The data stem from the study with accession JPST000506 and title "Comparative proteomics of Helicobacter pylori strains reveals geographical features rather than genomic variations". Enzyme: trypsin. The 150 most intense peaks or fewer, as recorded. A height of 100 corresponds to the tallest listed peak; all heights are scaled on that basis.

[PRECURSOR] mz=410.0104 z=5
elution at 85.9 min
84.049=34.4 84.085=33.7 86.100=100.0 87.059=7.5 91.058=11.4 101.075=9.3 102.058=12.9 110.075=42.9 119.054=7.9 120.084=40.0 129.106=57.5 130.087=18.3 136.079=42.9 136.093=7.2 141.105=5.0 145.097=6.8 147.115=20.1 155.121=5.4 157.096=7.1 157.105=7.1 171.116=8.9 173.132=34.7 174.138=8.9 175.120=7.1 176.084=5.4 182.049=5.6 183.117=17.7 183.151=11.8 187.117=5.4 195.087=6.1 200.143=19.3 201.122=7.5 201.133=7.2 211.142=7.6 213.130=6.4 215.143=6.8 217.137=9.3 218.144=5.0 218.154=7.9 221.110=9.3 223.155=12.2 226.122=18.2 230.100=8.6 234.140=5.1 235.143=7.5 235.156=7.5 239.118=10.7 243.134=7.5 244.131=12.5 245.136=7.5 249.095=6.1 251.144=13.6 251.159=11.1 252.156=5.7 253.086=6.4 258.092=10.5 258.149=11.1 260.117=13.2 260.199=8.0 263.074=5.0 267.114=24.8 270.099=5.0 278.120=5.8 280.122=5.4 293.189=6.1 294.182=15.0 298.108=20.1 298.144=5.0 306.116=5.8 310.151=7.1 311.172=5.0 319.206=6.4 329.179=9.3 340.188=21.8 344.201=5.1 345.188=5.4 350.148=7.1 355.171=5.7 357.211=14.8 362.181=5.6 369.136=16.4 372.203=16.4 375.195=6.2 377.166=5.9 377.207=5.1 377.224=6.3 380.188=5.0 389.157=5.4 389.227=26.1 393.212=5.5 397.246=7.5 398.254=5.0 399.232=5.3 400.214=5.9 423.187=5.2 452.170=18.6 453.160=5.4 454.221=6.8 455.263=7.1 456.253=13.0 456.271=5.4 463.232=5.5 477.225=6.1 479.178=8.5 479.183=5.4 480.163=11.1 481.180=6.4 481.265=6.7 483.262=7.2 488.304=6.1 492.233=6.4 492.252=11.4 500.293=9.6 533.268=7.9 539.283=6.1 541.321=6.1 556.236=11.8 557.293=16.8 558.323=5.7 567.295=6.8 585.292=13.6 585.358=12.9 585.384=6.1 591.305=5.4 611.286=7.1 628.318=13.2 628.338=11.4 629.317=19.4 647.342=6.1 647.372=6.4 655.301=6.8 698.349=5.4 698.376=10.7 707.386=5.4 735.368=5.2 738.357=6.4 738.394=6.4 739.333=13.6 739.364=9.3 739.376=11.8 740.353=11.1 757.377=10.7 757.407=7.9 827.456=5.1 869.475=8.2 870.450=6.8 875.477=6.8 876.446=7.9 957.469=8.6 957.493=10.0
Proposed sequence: RTNKPC(+57.02)FESEVLEHTAK 0.70; alternatively RTNKPC(+57.02)FESEVLEHATK 0.20
Different peptides fit this precursor.
Precursor neutral mass: 2045.016 Da
Assignments (top candidate):
m/z 147.115: y1
m/z 218.154: y2
m/z 456.253: y4
m/z 585.292: y5
m/z 698.376: y6
m/z 399.232: y7^2
m/z 372.203: b3
m/z 500.293: b4
m/z 757.377: b6
m/z 130.087: y1-NH3
m/z 201.122: y2-NH3
m/z 567.295: y5-H2O
m/z 355.171: b3-NH3
m/z 483.262: b4-NH3
m/z 739.364: b6-H2O
m/z 740.353: b6-NH3
m/z 344.201: a3